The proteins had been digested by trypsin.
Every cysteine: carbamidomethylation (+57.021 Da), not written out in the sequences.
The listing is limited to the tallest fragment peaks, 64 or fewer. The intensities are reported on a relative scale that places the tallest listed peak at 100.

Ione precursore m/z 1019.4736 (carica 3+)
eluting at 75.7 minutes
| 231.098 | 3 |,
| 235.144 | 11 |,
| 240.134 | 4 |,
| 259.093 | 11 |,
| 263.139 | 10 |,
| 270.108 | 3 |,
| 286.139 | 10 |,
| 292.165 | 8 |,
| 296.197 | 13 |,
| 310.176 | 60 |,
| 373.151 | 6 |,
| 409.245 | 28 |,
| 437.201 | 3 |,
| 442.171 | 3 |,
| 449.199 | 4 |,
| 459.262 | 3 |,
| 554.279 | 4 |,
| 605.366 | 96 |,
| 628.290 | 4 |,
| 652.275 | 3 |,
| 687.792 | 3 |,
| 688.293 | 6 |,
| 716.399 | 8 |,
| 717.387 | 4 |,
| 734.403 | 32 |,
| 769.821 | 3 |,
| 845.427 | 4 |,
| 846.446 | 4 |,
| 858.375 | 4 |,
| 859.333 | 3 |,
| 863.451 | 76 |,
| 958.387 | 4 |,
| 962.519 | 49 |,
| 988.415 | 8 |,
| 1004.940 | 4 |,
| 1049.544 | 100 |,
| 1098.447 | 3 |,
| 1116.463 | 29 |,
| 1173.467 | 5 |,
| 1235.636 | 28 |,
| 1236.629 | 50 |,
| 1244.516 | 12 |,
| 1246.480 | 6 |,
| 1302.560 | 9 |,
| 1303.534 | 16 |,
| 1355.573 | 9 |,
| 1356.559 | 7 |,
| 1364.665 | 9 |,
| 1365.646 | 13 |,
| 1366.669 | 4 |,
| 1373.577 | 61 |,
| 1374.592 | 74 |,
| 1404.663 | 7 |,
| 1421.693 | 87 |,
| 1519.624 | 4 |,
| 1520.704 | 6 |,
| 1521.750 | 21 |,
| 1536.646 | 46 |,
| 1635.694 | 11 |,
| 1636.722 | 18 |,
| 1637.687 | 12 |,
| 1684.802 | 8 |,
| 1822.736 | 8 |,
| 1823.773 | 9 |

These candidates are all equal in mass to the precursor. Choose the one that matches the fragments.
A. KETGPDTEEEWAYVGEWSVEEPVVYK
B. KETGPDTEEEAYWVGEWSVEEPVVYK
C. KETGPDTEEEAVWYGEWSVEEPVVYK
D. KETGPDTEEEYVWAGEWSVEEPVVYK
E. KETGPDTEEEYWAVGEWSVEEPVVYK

Answer: A (KETGPDTEEEWAYVGEWSVEEPVVYK). How many b and y ions match? 17 for A, 15 for B, 14 for C, 14 for D and 15 for E.

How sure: secure, 99%
Matched peaks: 310.176 y_2, 409.245 y_3, 605.366 y_5, 734.403 y_6, 863.451 y_7, 962.519 y_8, 1049.544 y_9, 1235.636 y_10, 1364.665 y_11, 1421.693 y_12, 628.290 b_6, 858.375 b_8, 1116.463 b_10, 1302.560 b_11, 1373.577 b_12, 1536.646 b_13, 1635.694 b_14, 292.165 y_2-H2O, 716.399 y_6-H2O, 717.387 y_6-NH3, 845.427 y_7-H2O, 1404.663 y_12-NH3, 240.134 b_2-H2O, 1098.447 b_10-H2O, 1355.573 b_12-H2O, 1356.559 b_12-NH3, 1519.624 b_13-NH3, 231.098 int(ET), 235.144 int(YV-CO), 259.093 int(EE), 263.139 int(YV), 270.108 int(GPD), 286.139 int(VGE), 296.197 int(PVV), 373.151 int(GEW), 449.199 int(YVGE), 459.262 int(PVVY), 1374.592 b_12 M+1